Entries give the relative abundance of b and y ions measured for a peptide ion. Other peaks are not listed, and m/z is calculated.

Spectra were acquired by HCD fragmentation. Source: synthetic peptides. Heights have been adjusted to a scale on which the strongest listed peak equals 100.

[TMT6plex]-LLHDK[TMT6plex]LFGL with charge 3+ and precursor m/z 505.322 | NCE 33
132.102 6 y1
189.123 14 y2
297.202 43 b3++
336.192 14 y3
343.254 11 b1
354.716 100 b4++
449.276 6 y4
456.338 60 b2
461.284 3 y6++
529.813 6 y7++
533.345 86 b5++
589.887 77 b6++
593.397 6 b3
663.421 14 b7++
691.932 14 b8++
708.424 11 b4
806.534 11 y5
921.561 14 y6

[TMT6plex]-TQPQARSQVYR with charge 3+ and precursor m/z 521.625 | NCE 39
175.119 73 y1
331.218 17 b1
338.182 13 y2
437.251 9 y3
440.243 5 y7++
456.267 21 b6++
459.276 100 b2
499.783 7 b7++
552.799 25 y9++
556.329 4 b3
563.812 67 b8++
565.309 9 y4
613.346 64 b9++
616.828 16 y10++
652.341 46 y5
684.388 13 b4
694.878 46 b10++
755.425 6 b5

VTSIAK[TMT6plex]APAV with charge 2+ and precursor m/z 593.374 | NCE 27
201.123 19 b2
286.176 100 y3
288.155 6 b3
357.213 32 y4
393.258 4 y6++
449.800 11 y7++
450.789 13 b7++
493.316 22 y8++
499.316 9 b8++
534.834 14 b9++
543.840 9 y9++
714.471 38 y5
785.508 48 y6
829.534 34 b6
898.592 7 y7
900.572 89 b7
985.624 20 y8

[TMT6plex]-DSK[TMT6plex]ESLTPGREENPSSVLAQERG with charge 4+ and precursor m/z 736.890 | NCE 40
181.095 4 y3++
232.140 68 y2
345.197 100 b1
361.183 18 y3
395.247 11 b3++
432.229 18 b2
459.768 46 b4++
489.242 12 y4
503.284 51 b5++
510.628 8 b10+++
522.278 4 y10++
553.642 4 b11+++
559.827 56 b6++
596.656 19 b12+++
610.350 79 b7++
634.670 44 b13+++
667.021 8 b14+++
673.363 58 y6
687.387 21 b9++
696.032 17 b15+++
725.043 22 b16+++
758.066 8 b17+++
765.438 4 b10++
772.431 18 y7
819.439 7 b19+++
859.463 40 y8
863.429 22 y16++
867.454 12 y22+++
894.481 6 b12++
946.495 31 y9
951.502 11 b13++
1005.562 6 b5
1014.011 14 y19++
1043.548 72 y10
1078.533 10 y20++
1087.061 8 b16++
1157.591 21 y11
1219.693 8 b7
1286.634 8 y12
1415.676 10 y13

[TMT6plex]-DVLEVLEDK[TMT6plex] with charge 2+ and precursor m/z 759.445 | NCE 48
345.197 100 b1
376.276 35 y1
444.266 43 b2
491.303 8 y2
557.350 29 b3
620.345 5 y3
686.392 45 b4
733.429 5 y4
785.461 10 b5
832.498 3 y5
898.545 2 b6

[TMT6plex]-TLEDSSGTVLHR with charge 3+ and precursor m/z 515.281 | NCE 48
156.593 7 y2++
175.119 94 y1
213.135 4 y3++
262.669 2 y4++
312.178 42 y2
331.218 100 b1
425.262 64 y3
444.302 98 b2
524.330 30 y4
573.345 74 b3
625.378 14 y5
682.399 24 y6
688.371 98 b4
769.432 9 y7
775.404 13 b5
856.464 3 y8
862.436 5 b6
919.457 3 b7

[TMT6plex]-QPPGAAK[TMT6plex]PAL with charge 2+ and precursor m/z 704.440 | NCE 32
300.192 4 y3
358.229 100 b1
455.282 6 b2
477.303 8 y8++
525.829 84 y9++
554.848 28 b7++
603.374 1 b8++
638.893 9 b9++
657.450 4 y4
680.393 1 b5
728.487 4 y5
856.545 4 y7
953.598 9 y8
1050.651 63 y9

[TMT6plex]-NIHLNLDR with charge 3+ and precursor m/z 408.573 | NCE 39
175.119 38 y1
290.146 5 y2
297.682 11 b3++
344.213 100 b1
384.212 3 y6++
403.230 8 y3
411.245 3 b5++
457.297 73 b2
517.273 28 y4
594.356 11 b3
630.357 22 y5
767.416 3 y6

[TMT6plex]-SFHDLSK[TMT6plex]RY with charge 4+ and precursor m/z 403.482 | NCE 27
182.081 4 y1
299.190 1 y5+++
301.168 13 b3++
317.202 13 b1
358.682 19 b4++
383.219 14 y7+++
391.740 9 y4++
425.248 2 b7+++
432.242 1 y8+++
448.282 40 y5++
464.271 56 b2
505.795 100 y6++
574.325 10 y7++
601.330 1 b3
647.859 1 y8++
716.357 2 b4

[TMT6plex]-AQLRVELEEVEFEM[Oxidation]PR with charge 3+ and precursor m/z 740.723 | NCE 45
175.119 70 y1
272.172 76 y2
301.207 49 b1
349.729 26 b4++
399.263 6 b5++
419.207 4 y3
429.266 100 b2
463.785 31 b6++
520.327 9 b7++
542.350 39 b3
584.848 40 b8++
649.369 96 b9++
698.904 29 b10++
763.425 31 b11++
926.562 9 b6
1168.689 10 b8
1297.731 20 b9
1525.842 3 b11

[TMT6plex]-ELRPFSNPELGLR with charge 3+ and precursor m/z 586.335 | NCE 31
175.119 67 y1
314.703 33 b3++
458.309 33 y4
537.301 33 b7++
650.348 100 b9++
684.404 33 y6
699.896 33 y12++
735.401 100 b11++
791.943 33 b12++

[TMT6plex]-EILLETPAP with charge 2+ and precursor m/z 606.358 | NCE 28
116.071 53 y1
187.108 5 y2
284.160 55 y3
359.213 2 b1
385.208 8 y4
472.297 5 b2
585.381 20 b3
698.465 25 b4
827.508 46 b5
928.555 100 b6
1096.645 37 b8

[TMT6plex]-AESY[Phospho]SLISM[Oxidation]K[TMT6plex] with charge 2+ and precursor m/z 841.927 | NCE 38
301.207 100 b1
376.276 91 y1
430.250 95 b2
517.282 36 b3
523.311 6 y2
610.343 21 y3
723.427 9 y4
760.312 13 b4
847.344 33 b5
960.428 42 b6
1073.512 32 b7
1160.544 4 b8

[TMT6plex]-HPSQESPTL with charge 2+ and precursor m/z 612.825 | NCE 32
233.150 19 y2
330.202 91 y3
340.190 7 b4++
367.229 51 b1
404.711 26 b5++
417.234 15 y4
448.227 58 b6++
496.754 14 b7++
547.277 17 b8++
551.314 15 b3
679.372 15 b4
808.415 38 b5
895.447 100 b6